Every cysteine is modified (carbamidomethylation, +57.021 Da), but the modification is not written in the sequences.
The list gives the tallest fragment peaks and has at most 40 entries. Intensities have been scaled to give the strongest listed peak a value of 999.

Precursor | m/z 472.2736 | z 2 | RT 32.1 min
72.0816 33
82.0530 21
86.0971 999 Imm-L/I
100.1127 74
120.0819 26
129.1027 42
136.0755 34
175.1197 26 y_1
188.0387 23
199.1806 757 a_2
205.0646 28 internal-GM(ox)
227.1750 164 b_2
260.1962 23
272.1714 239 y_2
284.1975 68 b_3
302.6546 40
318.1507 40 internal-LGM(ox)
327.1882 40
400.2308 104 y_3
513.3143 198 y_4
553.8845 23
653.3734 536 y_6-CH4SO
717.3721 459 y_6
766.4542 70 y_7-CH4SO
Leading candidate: LLGM(ox)LQPR (confident, 99%)
PTMs: oxidation on M4 | Formula: C41H74N12O11S | Monoisotopic mass: 942.5321 Da | Bond coverage: 6 of 7 | Neutral mass: 942.533 Da | Order not fixed by the main ion series: none

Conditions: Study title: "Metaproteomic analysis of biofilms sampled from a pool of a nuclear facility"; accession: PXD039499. Sample details: organism: biofilm bacterial community (Sphingomonas, Caulobacter, Acidovorax); material: biofilm scraped from pool wall; setting: storage pool for radioactive materials in a nuclear facility. The protease here was trypsin. Measurements were performed with Q Exactive HF as the instrument.